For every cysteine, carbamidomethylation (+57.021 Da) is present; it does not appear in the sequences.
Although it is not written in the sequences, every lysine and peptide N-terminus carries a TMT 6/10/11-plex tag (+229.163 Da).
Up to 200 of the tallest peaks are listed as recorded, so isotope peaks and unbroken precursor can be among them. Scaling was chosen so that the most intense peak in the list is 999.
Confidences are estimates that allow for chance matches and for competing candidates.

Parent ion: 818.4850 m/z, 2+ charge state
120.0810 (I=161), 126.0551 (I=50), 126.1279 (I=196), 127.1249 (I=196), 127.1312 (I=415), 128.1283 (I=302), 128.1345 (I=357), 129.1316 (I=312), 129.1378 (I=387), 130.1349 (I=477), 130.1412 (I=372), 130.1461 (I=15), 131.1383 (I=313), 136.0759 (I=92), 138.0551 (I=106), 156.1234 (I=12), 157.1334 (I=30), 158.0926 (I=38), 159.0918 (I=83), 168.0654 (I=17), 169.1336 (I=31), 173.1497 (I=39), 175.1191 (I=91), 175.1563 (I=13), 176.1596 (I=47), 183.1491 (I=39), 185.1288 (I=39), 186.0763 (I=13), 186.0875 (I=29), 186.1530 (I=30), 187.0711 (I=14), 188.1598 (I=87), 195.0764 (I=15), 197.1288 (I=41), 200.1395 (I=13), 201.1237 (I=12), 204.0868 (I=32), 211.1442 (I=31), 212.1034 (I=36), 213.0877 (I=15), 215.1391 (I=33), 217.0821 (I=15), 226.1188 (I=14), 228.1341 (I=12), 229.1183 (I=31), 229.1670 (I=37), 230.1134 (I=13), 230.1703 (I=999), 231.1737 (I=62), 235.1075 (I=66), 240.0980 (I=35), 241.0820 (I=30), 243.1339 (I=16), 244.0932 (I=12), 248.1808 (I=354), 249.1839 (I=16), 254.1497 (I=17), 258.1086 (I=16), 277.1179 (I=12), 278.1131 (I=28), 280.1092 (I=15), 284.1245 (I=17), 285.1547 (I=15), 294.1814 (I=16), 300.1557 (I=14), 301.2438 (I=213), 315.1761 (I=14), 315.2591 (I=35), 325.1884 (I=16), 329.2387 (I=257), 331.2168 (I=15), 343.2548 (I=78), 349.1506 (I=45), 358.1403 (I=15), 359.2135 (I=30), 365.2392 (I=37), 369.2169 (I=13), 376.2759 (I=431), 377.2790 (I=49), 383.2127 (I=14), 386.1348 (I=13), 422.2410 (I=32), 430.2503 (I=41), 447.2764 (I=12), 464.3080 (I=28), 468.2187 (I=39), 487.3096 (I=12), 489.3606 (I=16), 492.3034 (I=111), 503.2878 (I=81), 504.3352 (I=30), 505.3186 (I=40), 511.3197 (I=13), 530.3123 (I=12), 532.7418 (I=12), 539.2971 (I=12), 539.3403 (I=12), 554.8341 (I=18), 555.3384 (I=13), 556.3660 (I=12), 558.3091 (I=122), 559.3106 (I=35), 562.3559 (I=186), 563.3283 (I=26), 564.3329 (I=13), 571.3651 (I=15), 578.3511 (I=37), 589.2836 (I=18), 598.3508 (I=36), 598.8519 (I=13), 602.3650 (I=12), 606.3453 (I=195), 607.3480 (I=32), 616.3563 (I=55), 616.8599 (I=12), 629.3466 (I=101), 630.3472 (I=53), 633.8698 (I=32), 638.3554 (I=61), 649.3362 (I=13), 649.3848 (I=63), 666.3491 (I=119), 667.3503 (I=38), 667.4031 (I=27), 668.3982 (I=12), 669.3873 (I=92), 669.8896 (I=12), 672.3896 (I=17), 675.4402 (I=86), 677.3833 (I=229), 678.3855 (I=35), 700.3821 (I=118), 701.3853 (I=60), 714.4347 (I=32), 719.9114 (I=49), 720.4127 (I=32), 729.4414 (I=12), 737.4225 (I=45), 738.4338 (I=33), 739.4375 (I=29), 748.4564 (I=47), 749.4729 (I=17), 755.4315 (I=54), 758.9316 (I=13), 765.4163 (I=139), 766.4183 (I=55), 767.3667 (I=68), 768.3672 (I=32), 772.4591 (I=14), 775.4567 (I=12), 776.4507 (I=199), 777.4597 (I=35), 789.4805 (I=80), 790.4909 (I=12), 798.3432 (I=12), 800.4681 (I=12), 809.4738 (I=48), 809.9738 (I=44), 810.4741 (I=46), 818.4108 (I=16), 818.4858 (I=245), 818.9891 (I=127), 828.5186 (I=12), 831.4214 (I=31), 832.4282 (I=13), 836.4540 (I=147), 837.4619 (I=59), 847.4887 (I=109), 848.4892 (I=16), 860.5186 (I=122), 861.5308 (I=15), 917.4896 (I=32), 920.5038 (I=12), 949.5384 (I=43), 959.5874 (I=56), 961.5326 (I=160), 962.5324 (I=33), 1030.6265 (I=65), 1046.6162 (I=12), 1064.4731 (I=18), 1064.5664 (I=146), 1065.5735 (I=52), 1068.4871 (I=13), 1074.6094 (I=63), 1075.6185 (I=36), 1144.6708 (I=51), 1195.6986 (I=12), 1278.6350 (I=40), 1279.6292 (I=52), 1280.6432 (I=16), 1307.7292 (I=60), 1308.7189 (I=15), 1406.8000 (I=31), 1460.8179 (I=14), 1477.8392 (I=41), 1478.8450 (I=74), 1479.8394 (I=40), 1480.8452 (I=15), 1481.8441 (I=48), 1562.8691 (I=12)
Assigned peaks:
126.1279: tag reporter
127.1249: tag reporter
127.1312: tag reporter
128.1283: tag reporter
128.1345: tag reporter
129.1316: tag reporter
129.1378: tag reporter
130.1349: tag reporter
130.1412: tag reporter
130.1461: tag reporter
131.1383: tag reporter
136.0759: imm Y
159.0918: imm W
230.1703: tag ion
231.1737: tag ion 13C
285.1547: internal NAV
301.2438: a1+
329.2387: b1+
349.1506: internal YNA
376.2759: y1+
377.2790: y1+ 13C
464.3080: a2+
492.3034: b2+
562.3559: y2+
578.3511: a3+
606.3453: b3+
607.3480: b3+ 13C
649.3848: a4+
675.4402: y3+
677.3833: b4+
678.3855: b4+ 13C
748.4564: a5+
772.4591: y4-NH3+
776.4507: b5+
777.4597: b5+ 13C
789.4805: y4+
790.4909: y4+ 13C
809.4738: prec-H2O++
809.9738: prec-H2O++ 13C
810.4741: prec-H2O++ 13C2
818.4858: prec++
818.9891: prec++ 13C
847.4887: b6+
848.4892: b6+ 13C
860.5186: y5+
959.5874: y6+
961.5326: b7+
962.5324: b7+ 13C
1030.6265: y7+
1046.6162: a8+
1074.6094: b8+
1075.6185: b8+ 13C
1144.6708: y8+
1307.7292: y9+
Best hit: VYNAVANLWK
Certainty: near certain, 99%
Modified residues: only the fixed ones
Chemical formula: C72[13C]8H124N16[15N]2O18
Monoisotopic mass: 1634.9550 Da
Matched intensity: 61%
From protein: Cyclic GMP-AMP phosphodiesterase SMPDL3A (SMPDL3A, Q92484)
Position in protein: 167-176

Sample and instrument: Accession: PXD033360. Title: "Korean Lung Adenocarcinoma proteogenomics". Sample: Homo sapiens. Experimental condition: material: lung tissue; clinical group: never-smoker lung adenocarcinoma without EGFR or ALK alteration; extract: tryptic peptides, high-pH reversed-phase fraction, global proteome; fraction: 4. Proteins were proteolysed with trypsin. The mass spectrometer used was Q Exactive, with HCD as the fragmentation method.